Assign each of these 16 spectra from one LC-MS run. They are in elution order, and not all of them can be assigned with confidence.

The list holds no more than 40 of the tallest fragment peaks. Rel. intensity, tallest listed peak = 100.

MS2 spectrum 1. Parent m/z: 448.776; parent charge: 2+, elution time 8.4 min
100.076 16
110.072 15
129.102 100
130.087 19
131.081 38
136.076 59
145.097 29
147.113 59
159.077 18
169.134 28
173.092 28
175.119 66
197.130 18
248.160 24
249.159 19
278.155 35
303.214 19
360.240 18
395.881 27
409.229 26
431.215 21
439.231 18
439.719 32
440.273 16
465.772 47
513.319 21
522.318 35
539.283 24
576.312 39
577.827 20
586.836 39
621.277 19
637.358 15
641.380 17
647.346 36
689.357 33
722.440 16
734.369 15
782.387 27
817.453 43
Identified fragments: 175.119 [y1], 513.319 [y4], 641.380 [y5], 722.440 [b6]
Candidate: VRQPLQR
How sure: tentative
Not ruled out: none close

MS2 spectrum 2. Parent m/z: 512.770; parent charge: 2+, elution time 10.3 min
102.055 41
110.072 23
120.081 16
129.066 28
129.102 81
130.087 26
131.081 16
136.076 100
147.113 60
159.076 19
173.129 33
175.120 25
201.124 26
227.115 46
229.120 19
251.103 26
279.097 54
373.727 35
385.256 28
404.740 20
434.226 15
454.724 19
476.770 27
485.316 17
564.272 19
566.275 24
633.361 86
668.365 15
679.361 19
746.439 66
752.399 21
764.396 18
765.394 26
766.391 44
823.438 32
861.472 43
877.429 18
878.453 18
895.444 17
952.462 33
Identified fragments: 102.055 [imm(E)], 129.102 [y1-18], 130.087 [y1-17], 136.076 [imm(Y)], 147.113 [y1], 251.103 [a2], 279.097 [b2], 373.727 [y7^2+], 633.361 [y6], 746.439 [y7], 861.472 [y8]
Candidate: YDIGETAKK
How sure: leaning
Not ruled out: none close

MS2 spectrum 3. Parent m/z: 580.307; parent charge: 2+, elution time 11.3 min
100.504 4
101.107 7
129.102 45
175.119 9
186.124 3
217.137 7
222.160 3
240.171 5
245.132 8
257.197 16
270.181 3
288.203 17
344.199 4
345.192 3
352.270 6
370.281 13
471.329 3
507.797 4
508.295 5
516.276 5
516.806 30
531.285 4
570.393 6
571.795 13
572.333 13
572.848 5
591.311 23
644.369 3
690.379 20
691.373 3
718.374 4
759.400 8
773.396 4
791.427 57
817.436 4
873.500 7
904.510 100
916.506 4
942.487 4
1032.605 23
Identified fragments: no assignments
Candidate: unidentified
Seems to contain ions of: KKLTVSSELR [z=2] - 175.119 [y1], 257.197 [b2], 288.203 [y2], 370.281 [b3], 471.329 [b4], 570.393 [b5], 591.311 [y5], 690.379 [y6], 791.427 [y7], 873.500 [b8], 904.510 [y8], 1032.605 [y9]

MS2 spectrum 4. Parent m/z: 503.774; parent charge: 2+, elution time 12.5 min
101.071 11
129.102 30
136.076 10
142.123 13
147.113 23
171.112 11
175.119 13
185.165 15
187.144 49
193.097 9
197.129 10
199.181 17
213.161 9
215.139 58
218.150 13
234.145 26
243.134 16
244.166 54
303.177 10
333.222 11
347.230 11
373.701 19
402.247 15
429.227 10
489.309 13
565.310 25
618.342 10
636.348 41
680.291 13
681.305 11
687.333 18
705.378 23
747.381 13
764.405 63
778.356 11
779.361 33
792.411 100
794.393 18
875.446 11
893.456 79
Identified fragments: 129.102 [y1-18], 147.113 [y1], 187.144 [a2], 197.129 [b2-18], 215.139 [b2], 347.230 [y3], 618.342 [y6], 705.378 [y7], 792.411 [y8], 875.446 [y9-18], 893.456 [y9]
Candidate: ITSSEAASIK
How sure: confident
Not ruled out: none close
Matched intensity: 43%
Further peaks fit a co-eluting peptide: LEQAYVQR [z=2] - 175.119 [y1], 243.134 [b2], 303.177 [y2], 402.247 [y3], 565.310 [y4], 636.348 [y5], 764.405 [y6]

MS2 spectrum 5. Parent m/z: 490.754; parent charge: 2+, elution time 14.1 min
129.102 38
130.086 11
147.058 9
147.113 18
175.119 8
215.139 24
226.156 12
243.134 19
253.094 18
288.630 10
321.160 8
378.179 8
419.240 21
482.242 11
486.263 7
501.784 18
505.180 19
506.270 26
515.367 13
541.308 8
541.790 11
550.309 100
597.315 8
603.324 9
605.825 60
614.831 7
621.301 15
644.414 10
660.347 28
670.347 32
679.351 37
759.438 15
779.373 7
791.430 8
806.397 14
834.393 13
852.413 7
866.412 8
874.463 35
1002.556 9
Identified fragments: 129.102 [y1-18], 130.086 [y1-17], 147.113 [y1], 321.160 [y2], 378.179 [y3], 482.242 [precursor-17^2+], 603.324 [b5], 660.347 [b6], 806.397 [a7], 834.393 [b7]
Candidate: RFGEIGC[+71.0371]K
How sure: tentative
Not ruled out: none close
Further peaks fit a co-eluting peptide: IEEPKDDEVRIK [z=3] - 243.134 [b2], 515.367 [y4], 759.438 [y6], 874.463 [y7], 1002.556 [y8]

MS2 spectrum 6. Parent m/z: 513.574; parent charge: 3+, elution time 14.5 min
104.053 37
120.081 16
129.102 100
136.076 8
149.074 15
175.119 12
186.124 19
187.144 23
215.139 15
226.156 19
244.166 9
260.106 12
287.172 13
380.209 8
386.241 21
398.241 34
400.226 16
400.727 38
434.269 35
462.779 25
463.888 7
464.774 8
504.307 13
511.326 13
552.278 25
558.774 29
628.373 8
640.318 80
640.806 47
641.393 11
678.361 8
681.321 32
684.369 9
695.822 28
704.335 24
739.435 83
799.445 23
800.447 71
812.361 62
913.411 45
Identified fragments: 104.053 [imm(M)], 136.076 [imm(Y)], 175.119 [y1], 260.106 [b2], 380.209 [y6^2+], 558.774 [y10^2+], 695.822 [y12-17^2+], 704.335 [y12^2+]
Candidate: MQYGGQDRELGER
How sure: fairly confident
Not ruled out: none close
Matched intensity: 14%
Further peaks fit a co-eluting peptide: TGKVELPGPK [z=2] - 244.166 [y2], 287.172 [b3], 386.241 [b4], 398.241 [y4], 511.326 [y5], 739.435 [y7]

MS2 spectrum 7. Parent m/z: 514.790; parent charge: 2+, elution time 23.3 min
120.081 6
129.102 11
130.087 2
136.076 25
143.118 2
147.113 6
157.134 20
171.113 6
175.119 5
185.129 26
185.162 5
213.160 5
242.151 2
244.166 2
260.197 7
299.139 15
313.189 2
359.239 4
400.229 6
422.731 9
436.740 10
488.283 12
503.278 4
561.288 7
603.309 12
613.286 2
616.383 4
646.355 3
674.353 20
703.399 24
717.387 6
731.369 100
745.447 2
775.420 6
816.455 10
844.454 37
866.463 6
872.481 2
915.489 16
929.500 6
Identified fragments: 129.102 [a2], 130.087 [y1-17], 147.113 [y1], 260.197 [y2], 436.740 [y8^2+], 561.288 [y5], 775.420 [y7], 872.481 [y8], 929.500 [y9]
Candidate: VGPTIADDIK
How sure: fairly confident
Not ruled out: none close
Matched intensity: 13%

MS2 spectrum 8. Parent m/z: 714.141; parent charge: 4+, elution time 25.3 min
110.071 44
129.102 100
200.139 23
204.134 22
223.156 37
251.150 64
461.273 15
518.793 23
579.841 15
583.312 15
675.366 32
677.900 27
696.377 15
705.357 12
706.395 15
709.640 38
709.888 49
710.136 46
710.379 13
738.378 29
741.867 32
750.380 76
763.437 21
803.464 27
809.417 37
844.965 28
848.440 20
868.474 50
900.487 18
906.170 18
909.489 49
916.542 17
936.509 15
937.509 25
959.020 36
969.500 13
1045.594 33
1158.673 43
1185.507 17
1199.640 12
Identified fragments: no assignments
Candidate: not identified

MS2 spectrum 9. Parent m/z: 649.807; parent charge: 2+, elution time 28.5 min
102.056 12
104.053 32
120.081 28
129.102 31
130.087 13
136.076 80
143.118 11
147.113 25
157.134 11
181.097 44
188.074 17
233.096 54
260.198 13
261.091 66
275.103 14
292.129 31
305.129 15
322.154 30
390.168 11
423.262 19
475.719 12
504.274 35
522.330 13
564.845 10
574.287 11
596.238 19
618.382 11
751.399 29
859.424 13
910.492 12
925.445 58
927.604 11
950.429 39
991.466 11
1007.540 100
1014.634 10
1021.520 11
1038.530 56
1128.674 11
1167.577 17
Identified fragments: no assignments
Candidate: no confident match

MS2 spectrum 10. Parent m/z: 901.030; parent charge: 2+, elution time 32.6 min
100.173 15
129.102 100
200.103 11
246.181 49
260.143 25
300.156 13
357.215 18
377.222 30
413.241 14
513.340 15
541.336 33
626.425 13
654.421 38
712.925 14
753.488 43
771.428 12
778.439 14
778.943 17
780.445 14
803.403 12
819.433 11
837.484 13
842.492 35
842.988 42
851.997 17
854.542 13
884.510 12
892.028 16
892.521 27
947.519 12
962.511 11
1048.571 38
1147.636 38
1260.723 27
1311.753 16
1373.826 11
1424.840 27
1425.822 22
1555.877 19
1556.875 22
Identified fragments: no assignments
Candidate: no confident match

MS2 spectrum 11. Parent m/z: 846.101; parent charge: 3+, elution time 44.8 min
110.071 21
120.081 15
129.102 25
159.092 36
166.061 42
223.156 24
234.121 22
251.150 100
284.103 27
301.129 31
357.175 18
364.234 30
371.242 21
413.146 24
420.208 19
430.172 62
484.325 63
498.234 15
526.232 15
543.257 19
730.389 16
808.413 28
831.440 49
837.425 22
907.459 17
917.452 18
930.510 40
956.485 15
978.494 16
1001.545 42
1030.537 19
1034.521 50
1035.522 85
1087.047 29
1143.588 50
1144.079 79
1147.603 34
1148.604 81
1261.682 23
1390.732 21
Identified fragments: no assignments
Candidate: none found
Seems to contain ions of: WNEILGAMILEGESK [z=2] - 301.129 [b2], 420.208 [y4], 430.172 [b3], 543.257 [b4], 1034.521 [y10], 1147.603 [y11]

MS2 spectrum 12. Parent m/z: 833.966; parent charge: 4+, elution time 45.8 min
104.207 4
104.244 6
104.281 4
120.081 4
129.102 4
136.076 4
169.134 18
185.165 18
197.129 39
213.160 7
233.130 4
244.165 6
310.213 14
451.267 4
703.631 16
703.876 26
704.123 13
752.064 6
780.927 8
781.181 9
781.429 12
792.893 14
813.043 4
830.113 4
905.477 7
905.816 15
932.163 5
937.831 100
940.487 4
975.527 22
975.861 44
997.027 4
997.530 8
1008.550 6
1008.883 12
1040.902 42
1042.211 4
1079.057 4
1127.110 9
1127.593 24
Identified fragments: 120.081 [imm(F)], 136.076 [imm(Y)], 169.134 [PV-28 internal], 185.165 [a2], 197.129 [PV internal], 213.160 [b2], 310.213 [b3], 451.267 [y3], 780.927 [y28^4+], 781.181 [y28^4+ isotope], 781.429 [y28^4+ 2nd isotope], 792.893 [y14^2+], 830.113 [y22^3+], 905.477 [y24^3+], 905.816 [y24^3+ isotope], 937.831 [y25^3+], 975.527 [y26^3+], 975.861 [y26^3+ isotope], 1008.550 [y27^3+], 1008.883 [y27^3+ isotope], 1040.902 [y28^3+]
Candidate: VIPVIPPELRPLVPLDGGRFATSDLNDLYR
How sure: leaning
Not ruled out: none close

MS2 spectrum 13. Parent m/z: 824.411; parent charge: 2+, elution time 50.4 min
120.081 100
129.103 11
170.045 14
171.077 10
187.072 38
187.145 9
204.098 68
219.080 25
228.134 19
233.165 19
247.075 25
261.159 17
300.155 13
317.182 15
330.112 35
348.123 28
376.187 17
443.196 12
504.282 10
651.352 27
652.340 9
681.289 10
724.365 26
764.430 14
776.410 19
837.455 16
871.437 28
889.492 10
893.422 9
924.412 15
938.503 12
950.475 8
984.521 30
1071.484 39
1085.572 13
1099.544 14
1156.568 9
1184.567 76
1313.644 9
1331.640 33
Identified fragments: no assignments
Candidate: not identified

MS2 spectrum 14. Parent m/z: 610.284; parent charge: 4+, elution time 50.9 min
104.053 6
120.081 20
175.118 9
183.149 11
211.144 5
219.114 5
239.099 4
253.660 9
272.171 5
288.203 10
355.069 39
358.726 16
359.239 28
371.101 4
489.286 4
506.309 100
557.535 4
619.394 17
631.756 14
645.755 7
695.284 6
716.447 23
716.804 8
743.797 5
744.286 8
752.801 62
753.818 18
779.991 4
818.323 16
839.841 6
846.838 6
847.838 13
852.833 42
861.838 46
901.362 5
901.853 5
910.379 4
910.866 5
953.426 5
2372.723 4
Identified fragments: no assignments
Candidate: not identified

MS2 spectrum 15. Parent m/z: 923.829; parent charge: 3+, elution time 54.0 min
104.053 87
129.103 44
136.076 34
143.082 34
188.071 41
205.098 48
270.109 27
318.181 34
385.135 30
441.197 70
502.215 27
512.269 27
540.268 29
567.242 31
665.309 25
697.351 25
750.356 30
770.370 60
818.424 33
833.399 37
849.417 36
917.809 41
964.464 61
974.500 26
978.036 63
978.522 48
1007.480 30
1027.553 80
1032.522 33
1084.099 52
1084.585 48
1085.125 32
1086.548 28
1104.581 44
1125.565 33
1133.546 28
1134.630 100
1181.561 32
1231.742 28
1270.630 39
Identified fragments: 129.103 [y1-18], 136.076 [imm(Y)], 270.109 [b3-18], 385.135 [b4-18], 502.215 [b5], 818.424 [y8], 917.809 [precursor-18^3+], 964.464 [y9-17], 978.036 [y18^2+], 1027.553 [y19^2+], 1084.099 [y20^2+], 1134.630 [y21^2+], 1181.561 [y11]
Candidate: EGTDVTIVSFGKIIKEAYTAADELAK
How sure: tentative
Not ruled out: none close

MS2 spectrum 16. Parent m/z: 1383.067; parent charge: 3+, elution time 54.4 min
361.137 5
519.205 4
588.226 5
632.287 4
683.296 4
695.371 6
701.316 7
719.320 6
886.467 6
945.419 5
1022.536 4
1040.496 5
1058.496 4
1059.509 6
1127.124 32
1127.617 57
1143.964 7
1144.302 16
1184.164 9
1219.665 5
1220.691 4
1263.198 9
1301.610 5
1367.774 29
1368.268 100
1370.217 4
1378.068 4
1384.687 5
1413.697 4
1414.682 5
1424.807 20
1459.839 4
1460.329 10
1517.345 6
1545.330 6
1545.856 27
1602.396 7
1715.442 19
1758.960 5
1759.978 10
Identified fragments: no assignments
Candidate: no peptide assigned

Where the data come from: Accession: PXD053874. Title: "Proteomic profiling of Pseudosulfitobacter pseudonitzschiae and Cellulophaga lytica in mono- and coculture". Species in the dataset: Cellulophaga lytica and Pseudosulfitobacter pseudonitzschiae. Recorded for this sample: material: cells from agar colonies; medium: RMAR agar (1.2% agar). For digestion, trypsin was used. Instrument: Orbitrap Exploris 480; fragmentation: HCD.